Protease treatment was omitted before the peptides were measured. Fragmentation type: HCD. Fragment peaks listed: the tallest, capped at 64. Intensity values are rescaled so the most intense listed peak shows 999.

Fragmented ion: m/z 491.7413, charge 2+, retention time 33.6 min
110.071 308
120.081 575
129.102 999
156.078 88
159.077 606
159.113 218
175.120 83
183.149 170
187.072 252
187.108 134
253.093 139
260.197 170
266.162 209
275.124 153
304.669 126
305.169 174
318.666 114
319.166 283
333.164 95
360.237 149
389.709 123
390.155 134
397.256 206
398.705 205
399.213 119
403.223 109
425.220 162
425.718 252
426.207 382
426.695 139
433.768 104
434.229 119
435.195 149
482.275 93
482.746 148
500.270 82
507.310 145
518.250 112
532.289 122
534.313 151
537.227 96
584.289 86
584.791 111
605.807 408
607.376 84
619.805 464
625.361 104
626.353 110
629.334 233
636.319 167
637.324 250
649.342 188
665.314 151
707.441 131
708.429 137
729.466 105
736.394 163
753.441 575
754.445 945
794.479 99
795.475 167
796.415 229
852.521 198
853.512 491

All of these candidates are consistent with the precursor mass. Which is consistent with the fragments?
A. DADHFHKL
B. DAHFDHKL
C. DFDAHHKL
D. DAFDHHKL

Option D. Compare the matched b and y ions: 6 for A, 6 for B, 4 for C and 8 for D.

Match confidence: confident, 99%
Peak identities: 159.077 a(2)+, 120.081 imm(F), 110.071 imm(H), 425.718 y(7)-NH3++, 187.072 b(2)+, 796.415 y(6)+, 397.256 y(3)+, 398.705 y(6)++, 649.342 y(5)+, 260.197 y(2)+, 425.220 y(7)-H2O++, 534.313 y(4)+, 390.155 int DHH, 389.709 y(6)-H2O++, 434.229 y(7)++, 518.250 int DHHK, 403.223 int HHK